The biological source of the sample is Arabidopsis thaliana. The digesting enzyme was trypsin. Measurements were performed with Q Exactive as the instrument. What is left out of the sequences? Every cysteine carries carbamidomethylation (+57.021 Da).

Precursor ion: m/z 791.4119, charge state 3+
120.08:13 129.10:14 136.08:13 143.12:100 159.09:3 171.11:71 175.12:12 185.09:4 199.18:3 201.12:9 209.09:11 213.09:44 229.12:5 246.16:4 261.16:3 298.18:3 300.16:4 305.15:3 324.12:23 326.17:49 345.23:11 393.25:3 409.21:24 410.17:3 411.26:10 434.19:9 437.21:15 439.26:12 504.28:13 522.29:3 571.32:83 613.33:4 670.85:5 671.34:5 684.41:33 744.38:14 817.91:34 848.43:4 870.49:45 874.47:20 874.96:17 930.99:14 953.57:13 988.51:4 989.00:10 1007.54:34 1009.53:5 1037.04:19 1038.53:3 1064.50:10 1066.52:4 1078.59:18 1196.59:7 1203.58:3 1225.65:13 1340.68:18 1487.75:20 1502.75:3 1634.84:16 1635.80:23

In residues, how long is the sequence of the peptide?
Residues: 20.

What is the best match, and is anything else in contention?
AVEPDLIFFDFAHWIPEVAR
Reliability: very high

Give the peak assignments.
120.08 → Imm-F
143.12 → a2
159.09 → Imm-W
171.11 → b2
175.12 → y1
185.09 → int. PD-CO
201.12 → int. VE-CO
213.09 → int. PD
229.12 → int. VE
246.16 → y2
261.16 → int. IF
300.16 → b3
326.17 → int. VEP
345.23 → y3
439.26 → int. PDLI
504.28 → y8++
571.32 → y5
613.33 → y10++
670.85 → y11++
671.34 → y11++ 13C
684.41 → y6
744.38 → y12++
817.91 → y13++
870.49 → y7
874.47 → y14++
930.99 → y15++
988.51 → y16++
1007.54 → y8
1037.04 → y17++
1078.59 → y9
1225.65 → y10
1340.68 → y11
1487.75 → y12
1502.75 → b13
1634.84 → y13